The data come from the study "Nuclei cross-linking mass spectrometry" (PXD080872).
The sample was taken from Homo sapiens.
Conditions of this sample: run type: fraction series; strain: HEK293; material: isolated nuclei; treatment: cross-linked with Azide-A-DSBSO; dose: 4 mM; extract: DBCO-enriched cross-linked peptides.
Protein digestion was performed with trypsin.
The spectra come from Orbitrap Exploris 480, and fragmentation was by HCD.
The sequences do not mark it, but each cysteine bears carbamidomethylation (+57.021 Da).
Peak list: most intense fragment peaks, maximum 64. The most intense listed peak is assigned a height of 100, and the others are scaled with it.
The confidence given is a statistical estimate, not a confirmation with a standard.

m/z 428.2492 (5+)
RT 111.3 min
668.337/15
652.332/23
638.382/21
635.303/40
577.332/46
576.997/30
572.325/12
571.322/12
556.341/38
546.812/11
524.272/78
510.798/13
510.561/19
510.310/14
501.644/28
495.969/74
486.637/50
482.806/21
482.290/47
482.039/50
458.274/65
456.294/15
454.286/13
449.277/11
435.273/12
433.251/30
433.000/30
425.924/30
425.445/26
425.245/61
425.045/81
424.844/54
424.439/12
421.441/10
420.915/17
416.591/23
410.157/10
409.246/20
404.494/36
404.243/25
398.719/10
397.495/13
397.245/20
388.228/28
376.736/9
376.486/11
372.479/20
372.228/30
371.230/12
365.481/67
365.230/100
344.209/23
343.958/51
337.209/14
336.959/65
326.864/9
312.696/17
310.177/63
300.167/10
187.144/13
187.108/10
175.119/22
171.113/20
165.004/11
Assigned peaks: 425.05 precursor-NH3^5 iso1, 524.27 y4, 495.97 b13+++, 458.27 b12+++, 310.18 y2, 425.25 precursor-NH3^5 iso2, 424.84 precursor-NH3^5, 577.33 b15+++ iso1, 635.30 y5-NH3, 577.00 b15+++, 425.92 b11+++, 388.23 b10+++, 425.45 precursor-NH3^5 iso3, 652.33 y5, 638.38 b11++, 171.11 a2, 409.25 y3, 668.34 b6, 398.72 b7++
Match: PTRPTDKPLRLPLQDVYK [99%]
Modified residues: none; Monoisotopic mass: 2136.2055 Da; Intensity explained: 42%; Cleavages seen: 9 of 17; Specificity: one end was not made by the enzyme; Order taken from the database: P1-D6, P8-R10, Y17-K18